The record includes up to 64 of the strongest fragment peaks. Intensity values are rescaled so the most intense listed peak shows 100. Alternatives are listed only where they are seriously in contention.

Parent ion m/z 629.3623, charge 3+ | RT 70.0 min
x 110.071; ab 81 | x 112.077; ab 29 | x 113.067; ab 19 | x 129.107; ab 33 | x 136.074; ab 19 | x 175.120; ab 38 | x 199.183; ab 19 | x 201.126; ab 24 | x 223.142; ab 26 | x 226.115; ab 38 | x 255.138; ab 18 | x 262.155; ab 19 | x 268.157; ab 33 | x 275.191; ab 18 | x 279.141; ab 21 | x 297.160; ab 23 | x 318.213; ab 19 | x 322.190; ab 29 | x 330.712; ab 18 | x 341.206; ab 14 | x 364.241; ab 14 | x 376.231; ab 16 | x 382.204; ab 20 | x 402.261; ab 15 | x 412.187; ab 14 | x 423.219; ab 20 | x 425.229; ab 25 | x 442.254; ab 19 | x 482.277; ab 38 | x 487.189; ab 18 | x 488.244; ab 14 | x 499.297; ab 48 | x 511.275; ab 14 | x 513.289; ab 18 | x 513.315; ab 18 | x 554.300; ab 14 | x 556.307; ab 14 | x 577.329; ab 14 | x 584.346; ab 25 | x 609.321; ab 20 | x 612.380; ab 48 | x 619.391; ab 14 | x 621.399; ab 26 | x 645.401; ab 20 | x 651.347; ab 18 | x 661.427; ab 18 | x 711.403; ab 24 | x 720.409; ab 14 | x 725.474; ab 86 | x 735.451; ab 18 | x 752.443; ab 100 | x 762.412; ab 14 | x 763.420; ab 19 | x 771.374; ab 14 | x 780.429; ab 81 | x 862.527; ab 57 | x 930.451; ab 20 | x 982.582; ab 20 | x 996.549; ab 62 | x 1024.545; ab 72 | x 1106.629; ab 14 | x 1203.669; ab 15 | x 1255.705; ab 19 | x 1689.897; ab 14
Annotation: 175.120 is y(1)+, 499.297 is y(4)+, 612.380 is y(5)+, 725.474 is y(6)+, 862.527 is y(7)+, 1106.629 is y(9)+, 780.429 is b(7)+, 1024.545 is b(9)+, 482.277 is y(4)-NH3+, 762.412 is b(7)-H2O+, 763.420 is b(7)-NH3+, 382.204 is b(7)-NH3++, 752.443 is a(7)+, 110.071 is Imm-H
Rank 1: QLDRAPVPFHLLPQVR
How sure: high, 90%
Calculated monoisotopic mass: 1885.0686 Da; Mass error: -1.9 ppm; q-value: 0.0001; From protein: L-lactate dehydrogenase (FMN-dependent) and related alpha-hydroxy acid dehydrogenases (Cgl2918, Q8NLM3); Protein's organism: Corynebacterium glutamicum; Measured neutral mass: 1885.065 Da

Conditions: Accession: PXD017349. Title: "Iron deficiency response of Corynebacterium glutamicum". Sample from Corynebacterium glutamicum ATCC 13032. Sample details: strain: ATCC 13032; genotype: wild type; material: cells; medium: glucose minimal medium; time: late exponential phase; treatment: regular iron; dose: 36 µM iron. Proteins were cut into peptides with trypsin. Instrument: TripleTOF 6600.